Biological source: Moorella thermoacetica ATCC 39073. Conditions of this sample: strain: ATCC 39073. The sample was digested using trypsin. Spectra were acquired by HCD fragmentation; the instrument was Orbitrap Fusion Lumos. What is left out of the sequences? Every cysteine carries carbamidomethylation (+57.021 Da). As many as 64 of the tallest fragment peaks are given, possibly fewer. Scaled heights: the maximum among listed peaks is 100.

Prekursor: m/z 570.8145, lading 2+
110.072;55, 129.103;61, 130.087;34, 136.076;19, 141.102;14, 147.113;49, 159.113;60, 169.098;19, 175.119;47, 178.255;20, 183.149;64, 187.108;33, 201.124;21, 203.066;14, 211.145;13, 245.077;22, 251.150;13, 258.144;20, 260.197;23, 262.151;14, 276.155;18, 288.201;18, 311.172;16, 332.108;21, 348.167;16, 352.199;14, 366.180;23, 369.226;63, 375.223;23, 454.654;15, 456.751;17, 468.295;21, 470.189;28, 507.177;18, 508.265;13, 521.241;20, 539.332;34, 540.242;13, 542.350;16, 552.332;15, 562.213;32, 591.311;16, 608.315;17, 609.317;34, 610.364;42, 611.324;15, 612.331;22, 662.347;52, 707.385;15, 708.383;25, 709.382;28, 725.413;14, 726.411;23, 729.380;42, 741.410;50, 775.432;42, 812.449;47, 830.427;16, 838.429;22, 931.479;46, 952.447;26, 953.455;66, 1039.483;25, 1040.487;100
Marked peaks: 175.119 [y1]; 369.226 [y3]; 468.295 [y4]; 539.332 [y5]; 610.364 [y6]; 741.410 [y7]; 812.449 [y8]; 201.124 [b2]; 352.199 [y3-NH3]; 311.172 [b3-H2O]
Best hit: LSQAMAAVPPR
Confidence: very strong
Mods: none | Precursor error: +2.0 ppm | Matched intensity: 19% | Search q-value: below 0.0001 | Precursor neutral mass: 1139.614 Da | Order taken from the database: L1-S2